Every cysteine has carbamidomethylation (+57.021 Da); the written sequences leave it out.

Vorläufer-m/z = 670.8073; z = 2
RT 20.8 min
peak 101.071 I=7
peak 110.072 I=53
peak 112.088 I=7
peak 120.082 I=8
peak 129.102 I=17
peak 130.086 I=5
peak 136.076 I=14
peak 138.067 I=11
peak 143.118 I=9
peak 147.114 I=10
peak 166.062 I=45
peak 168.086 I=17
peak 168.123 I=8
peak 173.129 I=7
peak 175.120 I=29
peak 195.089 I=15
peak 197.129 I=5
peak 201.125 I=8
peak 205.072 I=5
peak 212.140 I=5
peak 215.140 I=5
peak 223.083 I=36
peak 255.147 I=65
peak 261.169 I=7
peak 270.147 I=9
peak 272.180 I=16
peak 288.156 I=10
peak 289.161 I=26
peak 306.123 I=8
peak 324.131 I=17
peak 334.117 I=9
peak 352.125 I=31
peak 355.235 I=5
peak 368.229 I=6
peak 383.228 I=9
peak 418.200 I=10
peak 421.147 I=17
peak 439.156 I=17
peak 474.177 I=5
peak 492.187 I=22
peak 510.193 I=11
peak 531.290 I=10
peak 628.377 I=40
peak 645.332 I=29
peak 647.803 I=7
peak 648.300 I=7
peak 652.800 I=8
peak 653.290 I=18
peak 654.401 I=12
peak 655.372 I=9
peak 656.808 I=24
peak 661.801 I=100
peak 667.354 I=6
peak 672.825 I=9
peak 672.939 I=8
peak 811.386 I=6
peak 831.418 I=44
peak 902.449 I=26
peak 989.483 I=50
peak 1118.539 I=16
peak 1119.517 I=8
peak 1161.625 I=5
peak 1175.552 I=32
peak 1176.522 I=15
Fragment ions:
175.120,y1 +R
289.161,y2 +N
418.200,y3 +E
531.290,y4 +L
645.332,y5 +N
831.418,y6 +W
902.449,y7 +A
989.483,y8 +S
1118.539,y9 +E
1175.552,y10 +G
166.062,b1 +[Formyl]-H
223.083,b2 +G
352.125,b3 +E
439.156,b4 +S
510.193,b5 +A
205.072,b2-H2O
334.117,b3-H2O
421.147,b4-H2O
492.187,b5-H2O
138.067,a1
195.089,a2
324.131,a3
661.801,precursor-H2O^2
110.072,immonium H
112.088,immonium R-NH3
Potential peptides:
1. [Formyl]-HGESAWNLENR (very likely)
Modified residues: formylation on the N-terminus; Calculated mass: 1339.5905 Da; Precursor mass error: +7.1 ppm; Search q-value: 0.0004; Organism: Homo sapiens

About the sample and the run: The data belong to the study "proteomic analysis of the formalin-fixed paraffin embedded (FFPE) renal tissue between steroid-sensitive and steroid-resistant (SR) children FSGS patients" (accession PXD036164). The sample originates from Homo sapiens. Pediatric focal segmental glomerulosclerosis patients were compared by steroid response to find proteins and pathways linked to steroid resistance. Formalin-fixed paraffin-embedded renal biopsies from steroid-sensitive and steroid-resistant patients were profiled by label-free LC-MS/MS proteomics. Sample conditions: material: kidney biopsy, formalin-fixed paraffin-embedded; clinical group: focal segmental glomerulosclerosis (children). Cleavage enzyme: trypsin. The instrument in this experiment was Q Exactive HF; ions were fragmented by HCD.